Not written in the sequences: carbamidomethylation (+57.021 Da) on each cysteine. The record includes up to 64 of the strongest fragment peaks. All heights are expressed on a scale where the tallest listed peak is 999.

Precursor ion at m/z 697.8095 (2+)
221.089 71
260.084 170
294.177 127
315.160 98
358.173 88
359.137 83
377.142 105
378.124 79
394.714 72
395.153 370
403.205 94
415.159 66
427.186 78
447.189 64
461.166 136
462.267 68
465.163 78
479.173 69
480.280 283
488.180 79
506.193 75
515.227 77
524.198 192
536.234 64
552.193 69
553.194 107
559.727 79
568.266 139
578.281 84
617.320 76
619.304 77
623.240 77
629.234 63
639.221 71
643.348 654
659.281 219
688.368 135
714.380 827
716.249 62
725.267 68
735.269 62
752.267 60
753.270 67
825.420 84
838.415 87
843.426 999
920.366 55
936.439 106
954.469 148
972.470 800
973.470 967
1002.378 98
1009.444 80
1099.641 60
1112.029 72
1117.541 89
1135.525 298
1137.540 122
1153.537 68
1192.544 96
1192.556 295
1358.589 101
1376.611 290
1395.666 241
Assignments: 294.177 [y2], 480.280 [y4], 643.348 [y5], 714.380 [y6], 843.426 [y7], 972.470 [y8], 1135.525 [y9], 568.266 [y9^2+], 1192.556 [y10], 260.084 [b3], 552.193 [b5], 752.267 [b7], 1002.378 [b9], 462.267 [y4-H2O], 825.420 [y7-H2O], 954.469 [y8-H2O], 1117.541 [y9-H2O], 524.198 [a5], 465.163 [int. N[Deamidated]GYE], 479.173 [int. GYEE], 973.470 [y8 M+1]
Match: SN[Deamidated]GYEEAYSVFK, almost certain
Modified residues: deamidation on N2 | Chemical formula: C63H87N13O23 | Error: +0.5 ppm | Share of listed intensity explained: 60% | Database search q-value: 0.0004 | Species: Homo sapiens

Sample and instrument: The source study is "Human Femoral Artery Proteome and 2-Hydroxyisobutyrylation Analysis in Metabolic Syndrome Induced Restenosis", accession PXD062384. Sampled organism(s): Homo sapiens. Protease: trypsin. Data were collected on timsTOF Pro. Note that fragments of known charge are reported as if singly charged.